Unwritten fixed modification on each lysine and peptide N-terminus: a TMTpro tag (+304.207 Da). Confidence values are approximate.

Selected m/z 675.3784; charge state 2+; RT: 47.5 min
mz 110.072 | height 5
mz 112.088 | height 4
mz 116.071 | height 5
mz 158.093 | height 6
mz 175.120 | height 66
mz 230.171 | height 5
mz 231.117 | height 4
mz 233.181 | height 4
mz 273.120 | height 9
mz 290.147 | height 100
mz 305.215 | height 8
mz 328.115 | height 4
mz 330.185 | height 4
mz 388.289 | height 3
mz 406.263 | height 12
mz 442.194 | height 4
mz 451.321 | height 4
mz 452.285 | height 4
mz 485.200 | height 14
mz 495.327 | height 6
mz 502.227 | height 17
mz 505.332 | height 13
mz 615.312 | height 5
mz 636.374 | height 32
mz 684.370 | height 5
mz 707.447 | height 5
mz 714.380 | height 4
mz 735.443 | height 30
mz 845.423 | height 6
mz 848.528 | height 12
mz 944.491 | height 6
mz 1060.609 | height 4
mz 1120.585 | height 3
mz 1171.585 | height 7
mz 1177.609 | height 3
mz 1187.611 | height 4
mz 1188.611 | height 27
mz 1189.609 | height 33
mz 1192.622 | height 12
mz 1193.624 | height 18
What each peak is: 175.12 y1 +R | 290.15 y2 +D | 502.23 y4 +PD | 615.31 y5 +I | 714.38 y6 +V | 845.42 y7 +M | 944.49 y8 +V | 406.26 b1 +T | 505.33 b2 +V | 636.37 b3 +M | 735.44 b4 +V | 848.53 b5 +I | 1060.61 b7 +PD | 158.09 y1-NH3 | 273.12 y2-NH3 | 485.20 y4-NH3 | 707.45 a4 | 231.12 internal-VM | 328.12 internal-PDD | 330.19 internal-VMV | 112.09 imm(R-NH3) | 305.22 cleaved tag
Peptide call: TVMVIPDDR
Probability correct: 0.99
Formula: C52[13C]7H101N13[15N]2O18S
Calculated mass: 1348.7345 Da
Precursor mass error: +5.7 ppm
Intensity explained: 71%
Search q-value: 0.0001
Protein match: BRCA2 and CDKN1A-interacting protein (Bccip, Q9CWI3)
Location: 294-302
Taxon: Mus musculus
Stretches of unproven order: P6-D7

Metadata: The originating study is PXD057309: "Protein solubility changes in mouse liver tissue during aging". The origin of the sample is Mus musculus. Sample conditions: run type: fraction series; material: liver; fraction: 31. Digestion of the proteins employed trypsin. MS2 spectra: HCD, acquired on Orbitrap Exploris 480.